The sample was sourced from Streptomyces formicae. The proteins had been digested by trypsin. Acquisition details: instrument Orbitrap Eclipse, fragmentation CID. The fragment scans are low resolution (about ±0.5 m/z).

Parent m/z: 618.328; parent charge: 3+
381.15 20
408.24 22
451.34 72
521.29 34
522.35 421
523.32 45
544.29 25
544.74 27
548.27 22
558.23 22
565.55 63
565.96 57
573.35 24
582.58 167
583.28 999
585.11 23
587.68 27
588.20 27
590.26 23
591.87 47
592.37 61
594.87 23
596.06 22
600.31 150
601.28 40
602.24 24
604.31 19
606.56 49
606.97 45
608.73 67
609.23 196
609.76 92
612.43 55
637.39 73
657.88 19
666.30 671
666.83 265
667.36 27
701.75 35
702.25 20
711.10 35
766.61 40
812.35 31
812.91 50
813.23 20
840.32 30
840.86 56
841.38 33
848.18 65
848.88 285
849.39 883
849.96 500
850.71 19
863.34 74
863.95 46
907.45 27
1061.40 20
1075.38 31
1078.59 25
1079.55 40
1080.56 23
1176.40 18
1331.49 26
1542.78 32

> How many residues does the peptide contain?
10 residues in total.

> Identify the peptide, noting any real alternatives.
(+304.21)-NRGEYYEDAK(+304.21) - 0.99

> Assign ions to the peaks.
666.30 is b8^2; 522.35 is y2; 609.23 is b7^2; 637.39 is y3; 451.34 is y1; 523.32 is y2+i; 766.61 is y4; 701.75 is b9^2; 1331.49 is b8; 544.29 is b6^2